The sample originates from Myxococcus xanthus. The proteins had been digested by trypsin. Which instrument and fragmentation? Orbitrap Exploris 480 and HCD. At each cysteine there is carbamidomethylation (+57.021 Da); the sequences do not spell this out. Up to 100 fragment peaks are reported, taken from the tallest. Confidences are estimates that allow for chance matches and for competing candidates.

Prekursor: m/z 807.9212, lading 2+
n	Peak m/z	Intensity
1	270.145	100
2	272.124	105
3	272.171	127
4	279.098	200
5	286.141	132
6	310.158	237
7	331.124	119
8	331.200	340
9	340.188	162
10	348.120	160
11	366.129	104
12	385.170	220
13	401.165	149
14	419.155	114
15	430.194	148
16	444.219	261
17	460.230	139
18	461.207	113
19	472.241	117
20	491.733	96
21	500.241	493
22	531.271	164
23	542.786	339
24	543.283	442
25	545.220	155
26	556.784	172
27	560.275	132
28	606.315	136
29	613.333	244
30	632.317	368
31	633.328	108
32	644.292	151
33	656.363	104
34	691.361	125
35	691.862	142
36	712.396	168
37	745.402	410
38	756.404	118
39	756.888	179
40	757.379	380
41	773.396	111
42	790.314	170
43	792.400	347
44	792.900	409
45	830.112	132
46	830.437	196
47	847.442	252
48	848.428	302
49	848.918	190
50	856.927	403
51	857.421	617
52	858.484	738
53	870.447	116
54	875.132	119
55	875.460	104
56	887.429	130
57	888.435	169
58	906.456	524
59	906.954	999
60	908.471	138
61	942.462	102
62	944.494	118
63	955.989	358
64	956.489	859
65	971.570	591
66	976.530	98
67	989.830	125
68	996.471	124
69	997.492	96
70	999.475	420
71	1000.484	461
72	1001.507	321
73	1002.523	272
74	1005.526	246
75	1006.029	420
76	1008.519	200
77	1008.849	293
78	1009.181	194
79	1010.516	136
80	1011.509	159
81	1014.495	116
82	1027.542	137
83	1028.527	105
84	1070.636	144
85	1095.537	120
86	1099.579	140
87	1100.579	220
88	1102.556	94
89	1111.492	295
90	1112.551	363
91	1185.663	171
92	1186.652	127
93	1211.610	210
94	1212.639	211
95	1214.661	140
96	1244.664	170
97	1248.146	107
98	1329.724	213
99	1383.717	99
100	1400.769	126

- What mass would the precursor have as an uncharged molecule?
  The calculation (m/z − 1.00728) × 2 returns 1613.828 Da.

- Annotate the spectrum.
  272.17,y2
460.23,y4
531.27,y5
632.32,y6
745.40,y7
858.48,y8
971.57,y9
1070.64,y10
1185.66,y11
1329.72,y13
1400.77,y14
286.14,b3
430.19,b5
545.22,b6
644.29,b7
757.38,b8
870.45,b9
1212.64,b13
656.36,y13-H2O 2+
1383.72,y14-NH3
331.12,int AGSD

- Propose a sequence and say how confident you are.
  DVAGSDVIIITAGMPR, probability 90%

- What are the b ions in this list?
  b3, b5, b6, b7, b8, b9 and b13.

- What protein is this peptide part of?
  Malate dehydrogenase (mdh, Q6ZZC6), residues 73 to 88.